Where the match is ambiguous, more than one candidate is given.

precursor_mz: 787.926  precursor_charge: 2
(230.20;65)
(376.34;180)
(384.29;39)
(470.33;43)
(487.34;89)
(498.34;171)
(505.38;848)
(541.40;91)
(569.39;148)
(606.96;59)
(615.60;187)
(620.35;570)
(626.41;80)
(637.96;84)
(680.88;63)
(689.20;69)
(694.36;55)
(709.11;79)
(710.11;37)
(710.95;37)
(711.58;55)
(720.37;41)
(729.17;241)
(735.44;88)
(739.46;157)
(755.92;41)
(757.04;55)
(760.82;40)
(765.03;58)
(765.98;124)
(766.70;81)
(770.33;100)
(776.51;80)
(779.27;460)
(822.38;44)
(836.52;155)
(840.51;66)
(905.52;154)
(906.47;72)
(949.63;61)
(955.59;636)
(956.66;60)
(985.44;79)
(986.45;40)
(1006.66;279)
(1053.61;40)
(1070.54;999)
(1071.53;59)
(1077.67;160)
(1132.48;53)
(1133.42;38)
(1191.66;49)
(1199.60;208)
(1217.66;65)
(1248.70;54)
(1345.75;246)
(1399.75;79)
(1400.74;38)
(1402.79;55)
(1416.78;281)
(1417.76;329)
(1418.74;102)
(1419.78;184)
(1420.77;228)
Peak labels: y1 +K(+229.16) 376.34, y2 +E 505.38, y3 +D 620.35, y4 +D 735.44, y5 +T 836.52, y6 +L 949.63, y7 +G 1006.66, y8 +A 1077.67, y9 +N 1191.66, y10 +G 1248.70, b2 +(+229.16)-PG 384.29, b3 +N 498.34, b4 +A 569.39, b5 +G 626.41, b6 +L 739.46, b7 +T 840.51, b8 +D 955.59, b9 +D 1070.54, b10 +E 1199.60, y2-H2O 487.34, b9-NH3 1053.61, a3 470.33, a4 541.40, a6 711.58, precursor-H2O++ 779.27, b8 iso1 956.66, b9 iso1 1071.53
Assignment: (+229.16)-PGNAGLTDDEK(+229.16) [99%]
Modifications: a TMT 6/10/11-plex tag on the N-terminus and a TMT 6/10/11-plex tag on K11
Calculated mass: 1573.8353 Da
Matched intensity: 61%
Bonds covered: 10 of 10
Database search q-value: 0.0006

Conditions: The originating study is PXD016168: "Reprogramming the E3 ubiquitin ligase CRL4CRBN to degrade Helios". The sample originates from Homo sapiens. Experimental condition: run type: fraction series; strain: Jurkat; material: cells; health: T-cell acute lymphoblastic leukemia cell line; time: 4 hours; tmt channels: vehicle (DMSO) x3, ALV1 1 µM, ALV2 1 µM; fraction: 8. The sample was digested using trypsin. Run on Orbitrap Fusion Lumos, fragmented with CID. Fragment tolerance: 0.5 m/z.